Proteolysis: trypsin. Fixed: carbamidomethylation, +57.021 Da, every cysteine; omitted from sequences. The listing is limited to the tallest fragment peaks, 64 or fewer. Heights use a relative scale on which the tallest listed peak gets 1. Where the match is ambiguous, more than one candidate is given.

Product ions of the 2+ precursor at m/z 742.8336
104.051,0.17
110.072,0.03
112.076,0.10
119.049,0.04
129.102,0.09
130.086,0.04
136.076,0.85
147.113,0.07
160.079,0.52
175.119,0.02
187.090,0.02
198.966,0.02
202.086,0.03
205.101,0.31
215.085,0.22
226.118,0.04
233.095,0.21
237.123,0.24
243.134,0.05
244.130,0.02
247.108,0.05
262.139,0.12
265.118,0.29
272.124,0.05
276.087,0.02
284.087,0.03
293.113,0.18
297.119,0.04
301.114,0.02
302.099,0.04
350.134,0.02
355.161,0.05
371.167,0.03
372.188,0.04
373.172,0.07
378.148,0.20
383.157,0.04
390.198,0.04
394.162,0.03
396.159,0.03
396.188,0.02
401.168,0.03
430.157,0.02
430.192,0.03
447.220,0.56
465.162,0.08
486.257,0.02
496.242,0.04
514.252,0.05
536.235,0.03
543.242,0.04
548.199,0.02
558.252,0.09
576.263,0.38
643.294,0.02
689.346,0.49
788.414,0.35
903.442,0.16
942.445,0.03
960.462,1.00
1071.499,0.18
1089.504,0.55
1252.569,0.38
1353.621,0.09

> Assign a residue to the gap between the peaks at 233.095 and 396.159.
The two peaks differ by 163.064; this matches tyrosine (Y), residue mass 163.063.

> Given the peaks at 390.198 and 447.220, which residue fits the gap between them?
Taking the difference yields 57.022, in agreement with glycine (G), residue mass 57.021.

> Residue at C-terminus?
It is lysine (K).

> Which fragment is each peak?
147.113 -> y1 +K, 262.139 -> y2 +D, 390.198 -> y3 +Q, 447.220 -> y4 +G, 576.263 -> y5 +E, 689.346 -> y6 +L, 788.414 -> y7 +V, 903.442 -> y8 +D, 960.462 -> y9 +G, 1089.504 -> y10 +E, 1252.569 -> y11 +Y, 1353.621 -> y12 +T, 233.095 -> b2 +MT, 396.159 -> b3 +Y, 129.102 -> y1-H2O, 130.086 -> y1-NH3, 244.130 -> y2-H2O, 372.188 -> y3-H2O, 373.172 -> y3-NH3, 430.192 -> y4-NH3, 558.252 -> y5-H2O, 942.445 -> y9-H2O, 1071.499 -> y10-H2O, 215.085 -> b2-H2O, 378.148 -> b3-H2O, 205.101 -> a2, 237.123 -> int TY-CO, 243.134 -> int LE, 247.108 -> int TY-H2O, 265.118 -> int TY, 272.124 -> int GDV, 284.087 -> int EGD-H2O, 293.113 -> int YE, 301.114 -> int GQD, 302.099 -> int EGD, 350.134 -> int YEG, 394.162 -> int TYE, 401.168 -> int EGDV, 430.157 -> int EGQD, 465.162 -> int YEGD, 104.051 -> imm M, 136.076 -> imm Y

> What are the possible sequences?
MTYEGDVLEGQDK
Conf.: 0.99

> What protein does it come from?
Nuclear transport factor 2 (Q15ES0), residues 43 to 55.